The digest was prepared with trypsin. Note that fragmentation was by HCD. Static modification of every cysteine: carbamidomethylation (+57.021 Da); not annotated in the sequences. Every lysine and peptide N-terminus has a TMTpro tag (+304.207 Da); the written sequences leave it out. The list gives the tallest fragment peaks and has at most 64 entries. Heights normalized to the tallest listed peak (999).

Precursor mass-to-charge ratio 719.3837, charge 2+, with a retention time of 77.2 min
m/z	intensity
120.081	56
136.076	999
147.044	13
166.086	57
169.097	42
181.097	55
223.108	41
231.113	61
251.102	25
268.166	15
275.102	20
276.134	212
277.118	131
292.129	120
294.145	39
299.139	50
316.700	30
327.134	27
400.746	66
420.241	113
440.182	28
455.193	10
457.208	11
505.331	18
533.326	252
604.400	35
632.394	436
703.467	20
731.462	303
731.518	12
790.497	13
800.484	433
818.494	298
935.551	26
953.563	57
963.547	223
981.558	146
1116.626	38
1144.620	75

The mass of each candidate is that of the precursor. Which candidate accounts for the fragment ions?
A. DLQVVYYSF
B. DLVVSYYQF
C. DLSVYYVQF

Option: B; peptide: DLVVSYYQF. b and y ions matched to peaks: 3 for A, 10 for B and 5 for C.

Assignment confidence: 0.99
Fragment assignments:
F immonium: 120.081
Y immonium: 136.076
y1: 166.086
int(SY-28): 223.108
int(SY): 251.102
y2-18: 276.134
y2-17: 277.118
int(YQ): 292.129
y2: 294.145
int(YY-28): 299.139
int(YY): 327.134
b1: 420.241
y3-17: 440.182
int(YYQ): 455.193
y3: 457.208
a2: 505.331
b2: 533.326
a3: 604.400
b3: 632.394
a4: 703.467
b4: 731.462
a5: 790.497
b5-18: 800.484
b5: 818.494
a6: 953.563
b6-18: 963.547
b6: 981.558
a7: 1116.626
b7: 1144.620